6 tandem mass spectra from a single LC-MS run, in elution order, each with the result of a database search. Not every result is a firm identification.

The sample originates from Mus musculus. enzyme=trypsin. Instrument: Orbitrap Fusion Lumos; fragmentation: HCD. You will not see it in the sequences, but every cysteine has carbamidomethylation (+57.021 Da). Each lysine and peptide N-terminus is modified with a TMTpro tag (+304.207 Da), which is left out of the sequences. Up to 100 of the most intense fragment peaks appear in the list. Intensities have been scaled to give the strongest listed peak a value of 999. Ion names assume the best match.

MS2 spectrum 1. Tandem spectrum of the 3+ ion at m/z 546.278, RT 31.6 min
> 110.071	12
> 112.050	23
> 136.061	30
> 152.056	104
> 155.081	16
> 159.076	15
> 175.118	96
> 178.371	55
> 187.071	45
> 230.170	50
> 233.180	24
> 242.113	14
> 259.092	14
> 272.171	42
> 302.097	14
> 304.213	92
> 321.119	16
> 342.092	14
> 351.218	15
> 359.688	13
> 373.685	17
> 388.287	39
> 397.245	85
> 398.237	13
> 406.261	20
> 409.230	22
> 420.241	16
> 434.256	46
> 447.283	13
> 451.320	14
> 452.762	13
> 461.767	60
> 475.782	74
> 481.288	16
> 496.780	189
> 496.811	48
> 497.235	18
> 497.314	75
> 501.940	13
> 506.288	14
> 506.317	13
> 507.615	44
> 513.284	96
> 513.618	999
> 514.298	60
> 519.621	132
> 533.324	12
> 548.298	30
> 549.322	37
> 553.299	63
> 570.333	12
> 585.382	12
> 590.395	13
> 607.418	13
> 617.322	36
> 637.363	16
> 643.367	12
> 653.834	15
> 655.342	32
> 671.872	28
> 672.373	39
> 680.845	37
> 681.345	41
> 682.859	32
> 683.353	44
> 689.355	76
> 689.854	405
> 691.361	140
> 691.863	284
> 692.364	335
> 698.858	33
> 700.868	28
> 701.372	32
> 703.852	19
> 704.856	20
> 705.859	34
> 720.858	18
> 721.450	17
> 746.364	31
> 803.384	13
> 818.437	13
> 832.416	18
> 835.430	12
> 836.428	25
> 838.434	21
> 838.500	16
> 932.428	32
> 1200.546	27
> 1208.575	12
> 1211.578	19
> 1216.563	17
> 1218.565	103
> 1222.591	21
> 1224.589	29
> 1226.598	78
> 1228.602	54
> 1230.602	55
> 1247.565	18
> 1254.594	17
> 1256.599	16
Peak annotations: {"y1 +R": 175.118, "y2 +K": 607.418, "y2 2+": 304.213, "y4 2+ +GE": 397.245, "y5 2+ +E": 461.767, "b1 +E": 434.256, "b2 +N": 548.298, "y2-NH3": 590.395, "y5-H2O 2+": 452.762, "y7-H3PO4 2+": 553.299, "b3-H3PO4": 617.322, "b4-H3PO4": 746.364, "b5-H3PO4": 803.384, "b6-H3PO4": 932.428, "a1": 406.261, "parent-H3PO4 3+": 513.618}
Call: ENS[Phospho]EGEKR (prob. 99%)
Formula: C52[13C]14H112N15[15N]4O26P | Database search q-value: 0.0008

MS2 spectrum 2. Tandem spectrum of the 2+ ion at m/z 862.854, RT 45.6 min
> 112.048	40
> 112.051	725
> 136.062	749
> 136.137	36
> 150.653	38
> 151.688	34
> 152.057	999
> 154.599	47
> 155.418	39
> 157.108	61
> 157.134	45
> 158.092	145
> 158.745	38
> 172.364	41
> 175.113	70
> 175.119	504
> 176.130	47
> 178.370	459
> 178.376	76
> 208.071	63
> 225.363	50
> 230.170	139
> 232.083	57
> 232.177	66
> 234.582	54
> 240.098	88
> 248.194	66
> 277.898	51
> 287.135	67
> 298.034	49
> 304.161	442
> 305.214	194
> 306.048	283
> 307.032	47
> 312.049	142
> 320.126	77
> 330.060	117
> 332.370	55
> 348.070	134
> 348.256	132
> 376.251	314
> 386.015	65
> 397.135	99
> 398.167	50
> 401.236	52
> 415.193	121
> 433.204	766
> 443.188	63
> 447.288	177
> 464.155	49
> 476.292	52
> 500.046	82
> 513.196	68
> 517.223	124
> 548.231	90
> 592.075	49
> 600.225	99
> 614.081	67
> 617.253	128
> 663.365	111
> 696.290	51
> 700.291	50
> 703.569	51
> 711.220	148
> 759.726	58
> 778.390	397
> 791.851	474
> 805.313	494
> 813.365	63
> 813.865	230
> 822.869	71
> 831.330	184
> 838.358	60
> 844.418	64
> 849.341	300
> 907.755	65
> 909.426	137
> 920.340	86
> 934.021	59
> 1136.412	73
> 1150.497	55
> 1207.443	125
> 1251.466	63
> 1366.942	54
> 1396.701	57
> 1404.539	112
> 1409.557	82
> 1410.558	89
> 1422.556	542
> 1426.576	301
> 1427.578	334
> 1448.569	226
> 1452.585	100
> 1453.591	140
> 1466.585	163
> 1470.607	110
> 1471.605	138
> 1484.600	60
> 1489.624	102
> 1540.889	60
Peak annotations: {"y1 +R": 175.119, "y2 +E": 304.161, "y3 +E": 433.204, "y4 +D": 548.231, "b1 +A": 376.251, "b2 +A": 447.288, "b4 +SE": 663.365, "b5 +D": 778.390, "b6 +M": 909.426, "y1-H2O": 157.108, "y1-NH3": 158.092, "y2-NH3": 287.135, "y3-H2O": 415.193, "y5-H3PO4": 617.253, "y7-H3PO4": 849.341, "a1": 348.256, "parent-H3PO4 2+": 813.865, "cleaved tag": 305.214}
Call: AASEDMTS[Phospho]DEER (prob. 95%)
Formula: C58[13C]7H107N16[15N]2O32PS

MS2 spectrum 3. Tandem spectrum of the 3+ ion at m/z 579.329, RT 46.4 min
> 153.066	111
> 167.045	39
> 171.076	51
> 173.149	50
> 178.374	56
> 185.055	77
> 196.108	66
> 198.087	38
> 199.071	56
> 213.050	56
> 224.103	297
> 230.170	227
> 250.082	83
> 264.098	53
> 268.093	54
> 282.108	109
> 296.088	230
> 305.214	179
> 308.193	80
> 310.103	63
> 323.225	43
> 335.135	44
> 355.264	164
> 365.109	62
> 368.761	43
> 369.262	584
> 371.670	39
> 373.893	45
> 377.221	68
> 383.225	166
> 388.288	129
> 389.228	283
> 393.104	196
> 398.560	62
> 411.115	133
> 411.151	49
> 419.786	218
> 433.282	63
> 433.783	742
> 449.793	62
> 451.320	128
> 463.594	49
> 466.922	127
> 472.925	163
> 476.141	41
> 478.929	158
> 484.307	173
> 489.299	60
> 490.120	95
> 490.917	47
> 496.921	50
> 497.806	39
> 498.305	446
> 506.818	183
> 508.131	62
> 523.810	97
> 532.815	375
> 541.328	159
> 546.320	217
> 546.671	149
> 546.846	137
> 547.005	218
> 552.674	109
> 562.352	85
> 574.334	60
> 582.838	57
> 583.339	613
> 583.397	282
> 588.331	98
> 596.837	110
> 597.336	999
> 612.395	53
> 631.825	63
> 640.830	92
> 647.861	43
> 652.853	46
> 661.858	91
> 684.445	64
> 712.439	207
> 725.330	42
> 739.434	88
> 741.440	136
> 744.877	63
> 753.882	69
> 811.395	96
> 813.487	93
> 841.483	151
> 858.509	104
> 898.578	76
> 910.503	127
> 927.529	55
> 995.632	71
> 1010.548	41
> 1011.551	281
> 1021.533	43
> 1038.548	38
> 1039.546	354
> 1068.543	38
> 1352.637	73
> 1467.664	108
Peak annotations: {"y5": 898.578, "y5 2+": 449.793, "y6 +P": 995.632, "y7 2+ +P": 546.846, "b3-H3PO4": 546.320, "parent-H3PO4 3+": 546.671, "cleaved tag": 305.214, "parent-H3PO4 3+ 13C": 547.005}
Call: TAS[Phospho]PPPPPKR (prob. 85%); T[Phospho]ASPPPPPKR (prob. 5%)
Too few site-determining ions to place the modification firmly.
Formula: C63[13C]14H129N16[15N]4O22P

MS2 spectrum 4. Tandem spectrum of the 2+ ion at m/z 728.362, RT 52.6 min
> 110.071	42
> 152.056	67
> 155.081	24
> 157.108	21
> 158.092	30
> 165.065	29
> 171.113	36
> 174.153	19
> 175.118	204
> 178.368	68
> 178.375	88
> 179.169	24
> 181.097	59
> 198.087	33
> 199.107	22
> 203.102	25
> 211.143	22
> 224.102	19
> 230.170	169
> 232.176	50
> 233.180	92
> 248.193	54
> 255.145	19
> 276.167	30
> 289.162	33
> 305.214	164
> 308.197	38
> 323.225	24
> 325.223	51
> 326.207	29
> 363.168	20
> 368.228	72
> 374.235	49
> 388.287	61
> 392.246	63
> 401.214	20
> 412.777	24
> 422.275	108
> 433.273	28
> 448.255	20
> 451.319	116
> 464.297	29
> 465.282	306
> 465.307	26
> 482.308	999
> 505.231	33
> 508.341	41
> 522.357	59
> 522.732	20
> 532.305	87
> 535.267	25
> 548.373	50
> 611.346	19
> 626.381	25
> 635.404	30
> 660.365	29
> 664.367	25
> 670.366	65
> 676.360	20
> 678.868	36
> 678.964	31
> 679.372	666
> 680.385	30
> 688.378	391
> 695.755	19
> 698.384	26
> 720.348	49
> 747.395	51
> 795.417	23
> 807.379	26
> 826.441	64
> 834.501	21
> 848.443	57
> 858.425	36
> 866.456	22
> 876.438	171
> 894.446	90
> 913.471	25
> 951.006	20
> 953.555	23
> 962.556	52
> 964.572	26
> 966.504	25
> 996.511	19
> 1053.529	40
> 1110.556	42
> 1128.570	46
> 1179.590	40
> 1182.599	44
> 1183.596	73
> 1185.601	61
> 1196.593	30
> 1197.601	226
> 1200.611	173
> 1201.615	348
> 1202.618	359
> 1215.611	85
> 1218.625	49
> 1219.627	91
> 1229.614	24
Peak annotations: {"y1 +R": 175.118, "y4 +PPL": 482.308, "y5 +E": 611.346, "y6 +S": 698.384, "y8 +GA": 826.441, "b1 +S": 392.246, "y1-H2O": 157.108, "y1-NH3": 158.092, "y3-NH3": 368.228, "y4-H2O": 464.297, "y4-NH3": 465.282, "y10-H3PO4": 966.504, "b3-H3PO4": 532.305, "b5-H3PO4": 660.365, "b6-H3PO4": 747.395, "b7-H3PO4": 876.438, "parent-H3PO4 2+": 679.372, "int PPL": 308.197, "cleaved tag": 305.214}
Call: SAS[Phospho]GASEPPLR (prob. 65%); S[Phospho]ASGASEPPLR (prob. 30%)
Too few site-determining ions to place the modification firmly.

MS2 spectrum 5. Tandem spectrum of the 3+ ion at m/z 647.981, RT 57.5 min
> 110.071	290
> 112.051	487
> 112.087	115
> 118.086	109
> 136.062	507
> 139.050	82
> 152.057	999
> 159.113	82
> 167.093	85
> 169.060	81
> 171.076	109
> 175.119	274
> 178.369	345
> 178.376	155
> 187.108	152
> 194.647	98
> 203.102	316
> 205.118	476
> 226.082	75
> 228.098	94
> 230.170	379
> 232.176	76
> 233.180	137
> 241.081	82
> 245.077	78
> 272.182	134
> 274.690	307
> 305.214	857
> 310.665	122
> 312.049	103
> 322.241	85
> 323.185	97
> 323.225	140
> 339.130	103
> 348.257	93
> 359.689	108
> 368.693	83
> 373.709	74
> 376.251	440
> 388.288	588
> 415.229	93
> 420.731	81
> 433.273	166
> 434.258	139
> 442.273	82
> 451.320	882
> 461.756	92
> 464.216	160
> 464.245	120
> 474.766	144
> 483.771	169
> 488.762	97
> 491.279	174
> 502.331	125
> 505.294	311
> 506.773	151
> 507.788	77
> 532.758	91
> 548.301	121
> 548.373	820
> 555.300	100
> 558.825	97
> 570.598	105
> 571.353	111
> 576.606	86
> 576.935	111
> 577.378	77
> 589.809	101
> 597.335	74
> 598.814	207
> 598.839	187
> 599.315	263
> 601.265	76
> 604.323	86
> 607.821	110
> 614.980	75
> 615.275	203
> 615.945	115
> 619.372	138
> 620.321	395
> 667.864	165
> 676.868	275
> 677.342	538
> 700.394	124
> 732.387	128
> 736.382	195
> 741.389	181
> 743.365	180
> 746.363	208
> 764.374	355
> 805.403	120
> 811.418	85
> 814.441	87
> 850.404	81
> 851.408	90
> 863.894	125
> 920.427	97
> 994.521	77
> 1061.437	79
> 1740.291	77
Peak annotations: {"y1 +V": 118.086, "y2 +S": 205.118, "b1 +A": 376.251, "b2 +E": 505.294, "b3 +D": 620.321, "b4 +G": 677.342, "b5 +S": 764.374, "b6 +S": 851.408, "y2-H2O": 187.108, "b5-H2O": 746.363, "b7-H3PO4": 920.427, "b8-H3PO4 2+": 676.868, "b9-H3PO4 2+": 741.389, "a1": 348.257, "a5": 736.382, "cleaved tag": 305.214}
Call: AEDGSSS[Phospho]KEGTSV (prob. 95%)
Formula: C64[13C]14H131N16[15N]4O34P

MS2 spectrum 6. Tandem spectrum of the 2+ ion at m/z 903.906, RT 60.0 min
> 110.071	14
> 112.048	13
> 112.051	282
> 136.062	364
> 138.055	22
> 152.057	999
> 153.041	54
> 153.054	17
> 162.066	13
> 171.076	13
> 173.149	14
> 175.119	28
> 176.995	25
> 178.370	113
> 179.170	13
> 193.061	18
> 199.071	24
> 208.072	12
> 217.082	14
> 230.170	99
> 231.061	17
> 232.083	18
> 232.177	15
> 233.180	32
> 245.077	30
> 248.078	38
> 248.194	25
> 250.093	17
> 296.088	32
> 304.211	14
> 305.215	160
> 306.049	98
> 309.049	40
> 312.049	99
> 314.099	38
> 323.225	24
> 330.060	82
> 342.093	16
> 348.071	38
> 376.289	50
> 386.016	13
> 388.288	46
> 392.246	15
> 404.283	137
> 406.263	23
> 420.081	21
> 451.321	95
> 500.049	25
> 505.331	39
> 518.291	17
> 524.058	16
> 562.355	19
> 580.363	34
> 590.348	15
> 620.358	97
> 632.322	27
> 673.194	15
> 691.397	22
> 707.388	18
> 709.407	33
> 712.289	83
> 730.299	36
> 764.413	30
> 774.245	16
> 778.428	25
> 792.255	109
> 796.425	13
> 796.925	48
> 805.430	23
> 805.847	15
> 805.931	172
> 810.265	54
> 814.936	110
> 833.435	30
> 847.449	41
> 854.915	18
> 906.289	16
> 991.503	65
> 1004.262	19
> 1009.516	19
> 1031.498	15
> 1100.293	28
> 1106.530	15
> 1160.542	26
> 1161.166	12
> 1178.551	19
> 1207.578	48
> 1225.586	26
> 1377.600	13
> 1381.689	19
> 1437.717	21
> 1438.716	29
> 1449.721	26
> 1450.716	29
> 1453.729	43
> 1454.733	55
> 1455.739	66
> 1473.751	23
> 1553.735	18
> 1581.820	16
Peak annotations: {"y1 +K": 451.321, "y2 +E": 580.363, "y3 +E": 709.407, "b1 +V": 404.283, "b2 +T": 505.331, "b3 +D": 620.358, "b4 +S": 707.388, "b5 +G": 764.413, "y2-H2O": 562.355, "y3-H2O": 691.397, "y4-H3PO4": 778.428, "b6-H3PO4": 833.435, "a1": 376.289, "parent-H3PO4 2+": 854.915, "cleaved tag": 305.215}
Call: VTDSGS[Phospho]S[Phospho]EEK (prob. 90%)
Formula: C56[13C]14H119N13[15N]4O33P2 | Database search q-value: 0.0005